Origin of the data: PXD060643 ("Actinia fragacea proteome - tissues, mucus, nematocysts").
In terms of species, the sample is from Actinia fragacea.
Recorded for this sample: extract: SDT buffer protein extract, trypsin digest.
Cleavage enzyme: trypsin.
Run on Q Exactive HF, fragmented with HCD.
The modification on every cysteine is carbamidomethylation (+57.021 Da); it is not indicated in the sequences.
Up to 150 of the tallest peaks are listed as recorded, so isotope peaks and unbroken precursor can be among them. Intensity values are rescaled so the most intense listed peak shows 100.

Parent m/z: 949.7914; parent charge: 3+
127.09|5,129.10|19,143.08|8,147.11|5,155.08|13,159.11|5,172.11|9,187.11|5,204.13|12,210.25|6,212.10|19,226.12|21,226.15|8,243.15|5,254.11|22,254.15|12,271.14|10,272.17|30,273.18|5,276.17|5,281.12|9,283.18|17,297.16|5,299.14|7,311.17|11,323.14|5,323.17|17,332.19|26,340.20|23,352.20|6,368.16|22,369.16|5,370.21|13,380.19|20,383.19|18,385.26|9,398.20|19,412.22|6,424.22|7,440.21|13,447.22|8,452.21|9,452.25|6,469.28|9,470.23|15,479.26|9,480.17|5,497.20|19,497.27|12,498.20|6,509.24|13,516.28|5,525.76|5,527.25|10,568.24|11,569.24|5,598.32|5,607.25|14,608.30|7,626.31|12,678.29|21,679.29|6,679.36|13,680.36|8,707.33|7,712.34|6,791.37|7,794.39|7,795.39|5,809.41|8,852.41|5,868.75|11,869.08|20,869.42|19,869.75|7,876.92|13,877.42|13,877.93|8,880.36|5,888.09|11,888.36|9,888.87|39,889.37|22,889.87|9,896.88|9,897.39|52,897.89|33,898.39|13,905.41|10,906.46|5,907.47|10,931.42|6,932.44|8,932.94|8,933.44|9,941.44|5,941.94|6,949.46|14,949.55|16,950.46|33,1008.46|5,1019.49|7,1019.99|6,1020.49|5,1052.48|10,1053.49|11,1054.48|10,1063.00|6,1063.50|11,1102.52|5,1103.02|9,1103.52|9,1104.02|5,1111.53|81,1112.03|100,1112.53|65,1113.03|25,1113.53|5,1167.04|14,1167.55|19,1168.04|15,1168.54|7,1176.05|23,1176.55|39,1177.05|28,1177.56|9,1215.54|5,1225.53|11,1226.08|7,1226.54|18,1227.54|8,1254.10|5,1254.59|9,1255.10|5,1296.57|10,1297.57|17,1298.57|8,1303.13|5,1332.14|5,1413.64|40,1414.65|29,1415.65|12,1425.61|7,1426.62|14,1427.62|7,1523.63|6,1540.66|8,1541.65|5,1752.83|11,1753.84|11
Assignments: y1 +K at 147.11 | y2 +G at 204.13 | y4 +GA at 332.19 | y5 +D at 447.22 | y6 +C at 607.25 | y7 +A at 678.29 | y8 +I at 791.37 | y9 +N at 905.41 | y10 +F at 1052.48 | y11 +Y at 1215.54 | y13 +PT at 1413.64 | y13++ at 707.33 | y16 +PNK at 1752.83 | y16++ at 876.92 | y17++ +E at 941.44 | y19++ +GV at 1019.49 | y20++ +S at 1063.00 | y21++ +P at 1111.53 | y22++ +E at 1176.05 | y24++ +GV at 1254.10 | y25+++ +P at 868.75 | b2 +VS at 187.11 | b5 +GPG at 398.20 | b6 +V at 497.27 | b7 +E at 626.31 | y1-H2O at 129.10 | y17-H2O++ at 932.44 | y21-H2O++ at 1102.52 | y21-NH3++ at 1103.02 | y22-H2O++ at 1167.04 | b3-H2O at 226.12 | b4-H2O at 323.17 | b5-H2O at 380.19 | b6-H2O at 479.26 | b7-H2O at 608.30 | a2 at 159.11 | a5 at 370.21 | a6 at 469.28 | a7 at 598.32 | int GPG at 212.10 | int PGV at 254.15 | int SGPG at 299.14 | int GPGV at 311.17 | int PNK at 340.20 | int PGVE at 383.19 | int VEPN at 440.21 | int PSGVE at 470.23 | int PTYF at 509.24 | y7 isotope at 679.29 | y25+++ isotope at 869.08 | y25+++ 2nd isotope at 869.42 | y25+++ 3rd isotope at 869.75 | y16++ isotope at 877.42 | y16++ 2nd isotope at 877.93 | y17-H2O++ isotope at 932.94 | y17-H2O++ 2nd isotope at 933.44 | y17++ isotope at 941.94 | y19++ isotope at 1019.99 | y19++ 2nd isotope at 1020.49 | y10 isotope at 1053.49 | y10 2nd isotope at 1054.48 | y20++ isotope at 1063.50 | y21-NH3++ isotope at 1103.52 | y21-NH3++ 2nd isotope at 1104.02 | y21++ isotope at 1112.03 | y21++ 2nd isotope at 1112.53 | y21++ 3rd isotope at 1113.03 | y22-H2O++ isotope at 1167.55 | y22-H2O++ 2nd isotope at 1168.04 | y22++ isotope at 1176.55 | y22++ 2nd isotope at 1177.05 | y22++ 3rd isotope at 1177.56 | y24++ isotope at 1254.59 | y24++ 2nd isotope at 1255.10 | y13 isotope at 1414.65 | y13 2nd isotope at 1415.65 | y16 isotope at 1753.84
First choice: VSGPGVEPSGVEPNKPTYFNIACDGAGK
Conf.: 0.99
Modifications: only the fixed ones; Formula: C124H191N33O42S; Error: -0.8 ppm; Explained intensity: 60%; Bonds covered: 21 of 27; Source protein: Filamin-A-like (LOC116305872, A0A6P8IWE9); Residues: 943-970; Measured neutral mass: 2846.352 Da